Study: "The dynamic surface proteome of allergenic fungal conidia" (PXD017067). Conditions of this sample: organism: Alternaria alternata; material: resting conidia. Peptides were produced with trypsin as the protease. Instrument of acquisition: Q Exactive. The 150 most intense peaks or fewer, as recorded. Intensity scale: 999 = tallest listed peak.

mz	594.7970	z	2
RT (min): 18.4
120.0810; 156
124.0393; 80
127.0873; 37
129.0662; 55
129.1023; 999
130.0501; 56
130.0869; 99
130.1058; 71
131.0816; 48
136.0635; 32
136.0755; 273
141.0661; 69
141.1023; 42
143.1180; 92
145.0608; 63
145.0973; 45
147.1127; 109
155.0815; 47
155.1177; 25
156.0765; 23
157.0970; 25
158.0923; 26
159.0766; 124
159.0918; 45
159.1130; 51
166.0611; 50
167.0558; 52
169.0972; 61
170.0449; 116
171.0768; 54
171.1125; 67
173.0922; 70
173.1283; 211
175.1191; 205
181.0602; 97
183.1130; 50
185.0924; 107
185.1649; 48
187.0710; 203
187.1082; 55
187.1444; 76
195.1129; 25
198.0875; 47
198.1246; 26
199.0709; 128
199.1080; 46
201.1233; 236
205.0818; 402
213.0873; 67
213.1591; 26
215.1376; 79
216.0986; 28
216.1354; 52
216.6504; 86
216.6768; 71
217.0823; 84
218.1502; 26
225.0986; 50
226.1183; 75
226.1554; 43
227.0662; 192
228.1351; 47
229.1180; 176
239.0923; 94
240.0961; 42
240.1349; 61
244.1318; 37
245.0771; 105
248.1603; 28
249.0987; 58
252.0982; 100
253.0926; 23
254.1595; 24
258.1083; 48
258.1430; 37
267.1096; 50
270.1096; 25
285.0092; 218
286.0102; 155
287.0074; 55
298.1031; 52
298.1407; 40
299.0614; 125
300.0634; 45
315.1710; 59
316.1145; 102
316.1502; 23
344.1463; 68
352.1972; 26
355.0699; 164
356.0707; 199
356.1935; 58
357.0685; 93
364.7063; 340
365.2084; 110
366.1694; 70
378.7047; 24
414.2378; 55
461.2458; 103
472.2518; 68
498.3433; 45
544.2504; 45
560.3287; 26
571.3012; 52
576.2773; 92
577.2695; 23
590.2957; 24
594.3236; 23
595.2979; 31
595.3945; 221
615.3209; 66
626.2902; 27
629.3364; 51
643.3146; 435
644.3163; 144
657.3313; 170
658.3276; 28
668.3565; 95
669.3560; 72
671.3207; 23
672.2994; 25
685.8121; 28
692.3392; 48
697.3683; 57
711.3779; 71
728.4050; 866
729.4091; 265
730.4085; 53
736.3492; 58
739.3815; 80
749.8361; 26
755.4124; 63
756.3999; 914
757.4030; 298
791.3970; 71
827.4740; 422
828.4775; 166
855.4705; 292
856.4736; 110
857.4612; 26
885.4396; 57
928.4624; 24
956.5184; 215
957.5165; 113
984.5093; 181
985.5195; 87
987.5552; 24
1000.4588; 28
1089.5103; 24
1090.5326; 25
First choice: VSERGNIVEDA, confident
Theoretical neutral mass: 1187.5782 Da
Mass error: +1.0 ppm
Matched intensity: 37%
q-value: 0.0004
Precursor neutral mass: 1187.579 Da
Specificity: one end was not made by the enzyme
Stretches of unproven order: G5-N6, D10-A11
Ion assignments: {"205.0818": "y2", "1089.5103": "y10", "187.1082": "b2", "316.1502": "b3", "472.2518": "b4", "643.3146": "b6", "756.3999": "b7", "378.7047": "b7²⁺", "855.4705": "b8", "984.5093": "b9", "187.0710": "y2-H2O", "316.1145": "y3-H2O", "169.0972": "b2-H2O", "298.1407": "b3-H2O", "626.2902": "b6-NH3", "739.3815": "b7-NH3", "159.1130": "a2", "615.3209": "a6", "728.4050": "a7", "827.4740": "a8", "956.5184": "a9", "344.1463": "VED internal", "644.3163": "b6 13C", "729.4091": "a7 13C", "730.4085": "a7 13C2", "757.4030": "b7 13C", "828.4775": "a8 13C", "856.4736": "b8 13C", "957.5165": "a9 13C", "985.5195": "b9 13C"}